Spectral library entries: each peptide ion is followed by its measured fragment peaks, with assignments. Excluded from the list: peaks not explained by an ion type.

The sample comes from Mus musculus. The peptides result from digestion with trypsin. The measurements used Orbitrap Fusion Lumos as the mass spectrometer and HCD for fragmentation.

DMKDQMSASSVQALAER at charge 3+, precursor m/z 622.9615
(175.119, 59) (y1); (219.080, 12) (a2)
(304.163, 10) (y2); (335.188, 11) (y6-H2O^2)
(375.200, 24) (y3); (488.285, 35) (y4)
(559.322, 69) (y5); (618.259, 12) (b5)
(670.355, 24) (y6-NH3); (687.381, 100) (y6)
(749.298, 14) (b6); (786.448, 26) (y7)
(818.320, 10) (b7-H2O); (836.333, 10) (b7)
(873.480, 20) (y8); (960.510, 24) (y9)
(1063.420, 13) (b10-H2O)
Match confidence: 0.99